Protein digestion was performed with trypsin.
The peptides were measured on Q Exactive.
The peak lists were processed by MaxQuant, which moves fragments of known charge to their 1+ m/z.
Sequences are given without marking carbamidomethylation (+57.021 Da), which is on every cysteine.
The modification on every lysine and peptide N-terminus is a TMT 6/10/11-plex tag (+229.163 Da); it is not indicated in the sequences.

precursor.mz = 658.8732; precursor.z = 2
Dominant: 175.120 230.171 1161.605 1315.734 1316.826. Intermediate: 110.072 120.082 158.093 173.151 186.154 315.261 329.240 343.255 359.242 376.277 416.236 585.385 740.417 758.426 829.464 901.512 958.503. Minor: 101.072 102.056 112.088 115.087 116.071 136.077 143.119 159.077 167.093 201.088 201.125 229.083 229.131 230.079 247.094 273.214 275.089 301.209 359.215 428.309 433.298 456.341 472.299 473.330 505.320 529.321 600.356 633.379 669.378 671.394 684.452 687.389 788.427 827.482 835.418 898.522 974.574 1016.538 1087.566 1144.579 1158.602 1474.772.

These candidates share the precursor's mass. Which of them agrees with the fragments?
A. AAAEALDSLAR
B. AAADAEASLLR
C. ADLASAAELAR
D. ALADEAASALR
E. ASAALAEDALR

C - ADLASAAELAR. Matched b and y ions: 5 for A, 3 for B, 13 for C, 6 for D and 5 for E.

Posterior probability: 0.99
Ion assignments: imm. E 102.056, imm. R-NH3 112.088, y1-NH3 158.093, y1 175.120, y2-NH3 229.131, intact tag 230.171, a1 273.214, b1 301.209, y3 359.242, b2 416.236, b3 529.321, b4 600.356, b5-H2O 669.378, b5 687.389, b6-H2O 740.417, b6 758.426, y8 788.427, b7 829.464, y9 901.512, b8 958.503, y10 1016.538